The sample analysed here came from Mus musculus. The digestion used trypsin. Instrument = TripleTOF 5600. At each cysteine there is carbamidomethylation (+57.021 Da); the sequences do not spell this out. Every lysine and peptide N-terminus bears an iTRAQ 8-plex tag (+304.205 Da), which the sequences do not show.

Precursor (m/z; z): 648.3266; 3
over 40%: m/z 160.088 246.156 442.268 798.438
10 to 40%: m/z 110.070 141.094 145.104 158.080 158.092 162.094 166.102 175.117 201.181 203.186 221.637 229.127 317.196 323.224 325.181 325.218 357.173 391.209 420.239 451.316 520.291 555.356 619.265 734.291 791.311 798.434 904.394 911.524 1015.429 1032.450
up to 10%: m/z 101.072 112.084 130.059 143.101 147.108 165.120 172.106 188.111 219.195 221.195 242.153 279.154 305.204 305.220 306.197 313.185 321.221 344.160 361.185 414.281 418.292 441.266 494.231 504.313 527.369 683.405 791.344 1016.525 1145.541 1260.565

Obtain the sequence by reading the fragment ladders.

The precursor at m/z 648.3266, charge 3+, has a neutral mass of 1941.958 Da.

In the y series, reading runs from the C-terminus and begins at water plus a proton (19.018):
y1 175.117: +156.099 = R
y2 246.156: +71.039 = A
y3 361.185: +115.029 = D
y5 619.265: +258.080 = a gap consistent with E + E
y6 734.291: +115.026 = D
y7 791.311: +57.020 = G
y8 904.394: +113.083 = L/I
y9 1032.450: +128.056 = Q
y10 1145.541: +113.091 = L/I
y11 1260.565: +115.024 = D
Beyond the last y ion, up to the whole peptide (MH+): 682.40 = an open gap

b series (read from the N-terminus; start 1.007, a proton):
b1 442.268: +441.261 = H with the terminal +304.21
b2 555.356: +113.088 = L/I
b3 683.405: +128.049 = Q
b4 798.438: +115.033 = D
b5 911.524: +113.086 = L/I

Together the steps give HLQDLQLGD<gap 258.080>DAR, with each open stretch written as its mass. Leu and Ile weigh the same, so both are written L.

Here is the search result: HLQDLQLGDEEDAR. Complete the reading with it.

EE weighs 258.085, for the gap of 258.080.
The peptide's calculated mass is 1941.970 Da.

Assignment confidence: confident, 99%
Assigned peaks: 175.117 = y1; 246.156 = y2; 361.185 = y3; 619.265 = y5; 734.291 = y6; 791.311 = y7; 904.394 = y8; 1032.450 = y9; 1145.541 = y10; 1260.565 = y11; 442.268 = b1; 221.637 = b1 2+; 555.356 = b2; 683.405 = b3; 798.438 = b4; 911.524 = b5; 520.291 = b6 2+; 158.092 = y1-NH3; 229.127 = y2-NH3; 344.160 = y3-NH3; 1015.429 = y9-NH3; 391.209 = b4-NH3 2+; 414.281 = a1; 357.173 = internal LQD; 110.070 = immonium H